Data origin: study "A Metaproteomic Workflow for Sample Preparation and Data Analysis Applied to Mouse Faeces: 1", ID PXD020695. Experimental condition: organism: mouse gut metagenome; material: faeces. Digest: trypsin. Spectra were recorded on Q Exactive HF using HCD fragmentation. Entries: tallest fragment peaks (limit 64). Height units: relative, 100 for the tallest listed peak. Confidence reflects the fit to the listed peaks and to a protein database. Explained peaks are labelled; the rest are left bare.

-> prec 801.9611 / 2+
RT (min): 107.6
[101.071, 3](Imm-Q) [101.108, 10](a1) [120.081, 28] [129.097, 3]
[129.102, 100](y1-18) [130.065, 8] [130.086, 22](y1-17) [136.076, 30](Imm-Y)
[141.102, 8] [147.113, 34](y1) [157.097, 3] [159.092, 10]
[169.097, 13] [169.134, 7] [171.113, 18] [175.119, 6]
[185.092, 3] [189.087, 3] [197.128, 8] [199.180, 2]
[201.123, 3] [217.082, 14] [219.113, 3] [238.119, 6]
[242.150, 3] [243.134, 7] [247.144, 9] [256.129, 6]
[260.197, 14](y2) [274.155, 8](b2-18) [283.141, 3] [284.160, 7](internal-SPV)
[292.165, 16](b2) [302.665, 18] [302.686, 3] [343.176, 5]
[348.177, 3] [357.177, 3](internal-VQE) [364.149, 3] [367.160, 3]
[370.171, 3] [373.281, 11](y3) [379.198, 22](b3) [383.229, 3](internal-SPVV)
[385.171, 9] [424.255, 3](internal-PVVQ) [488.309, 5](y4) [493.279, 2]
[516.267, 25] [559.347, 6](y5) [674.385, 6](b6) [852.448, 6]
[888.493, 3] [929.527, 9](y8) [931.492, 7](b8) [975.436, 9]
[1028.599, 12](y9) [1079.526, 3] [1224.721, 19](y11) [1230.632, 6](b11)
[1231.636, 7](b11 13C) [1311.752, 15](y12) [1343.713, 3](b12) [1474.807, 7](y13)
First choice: KYSPVVQELADLIK
Certainty: very high
Other possibilities: nothing close
Explained intensity: 59%
Backbone bonds with an ion: 11 of 13
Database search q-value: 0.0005
Neutral mass: 1601.908 Da
Order not shown by the fragments: P4-V5, Q7-E8